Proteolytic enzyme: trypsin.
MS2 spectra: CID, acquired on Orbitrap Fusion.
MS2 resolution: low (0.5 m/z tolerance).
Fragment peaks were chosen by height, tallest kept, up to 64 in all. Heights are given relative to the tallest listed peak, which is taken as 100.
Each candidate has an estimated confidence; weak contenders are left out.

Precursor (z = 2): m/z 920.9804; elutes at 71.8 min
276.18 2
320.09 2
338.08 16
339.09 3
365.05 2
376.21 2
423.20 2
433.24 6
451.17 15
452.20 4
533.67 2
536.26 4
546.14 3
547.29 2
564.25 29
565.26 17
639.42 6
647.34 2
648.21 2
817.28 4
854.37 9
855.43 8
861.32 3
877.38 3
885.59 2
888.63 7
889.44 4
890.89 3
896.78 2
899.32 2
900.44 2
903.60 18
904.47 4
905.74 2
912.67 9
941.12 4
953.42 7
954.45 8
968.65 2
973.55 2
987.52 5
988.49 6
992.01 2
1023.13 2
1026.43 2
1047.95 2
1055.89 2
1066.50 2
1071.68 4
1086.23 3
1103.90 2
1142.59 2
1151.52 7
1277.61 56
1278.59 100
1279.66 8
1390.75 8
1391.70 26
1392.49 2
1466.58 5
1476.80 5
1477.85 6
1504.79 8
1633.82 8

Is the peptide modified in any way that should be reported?
Yes, it is modified: carbamidomethylation on C10, carbamidomethylation on C11 and a TMT 6/10/11-plex tag on K14.

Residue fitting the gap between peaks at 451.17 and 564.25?
Delta = 113.08; match: leucine or isoleucine (L/I) (residue mass 113.08).

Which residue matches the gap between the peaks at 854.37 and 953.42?
For a gap of 99.05, the match is valine (V), with residue mass 99.07.

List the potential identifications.
AHEILPNLVC[Carbamidomethyl]C[Carbamidomethyl]SAK[TMT6plex]
Confidence in the match: 99%

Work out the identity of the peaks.
320.09 → b3-H2O
338.08 → b3
376.21 → y1
423.20 → a4
433.24 → b4-H2O
451.17 → b4
452.20 → b4+i
536.26 → a5
546.14 → b5-H2O
564.25 → b5
639.42 → y9^2
854.37 → y5
885.59 → y13^2
912.67 → precursor-NH3^2
953.42 → y6
987.52 → b9
1066.50 → y7
1277.61 → y9
1390.75 → y10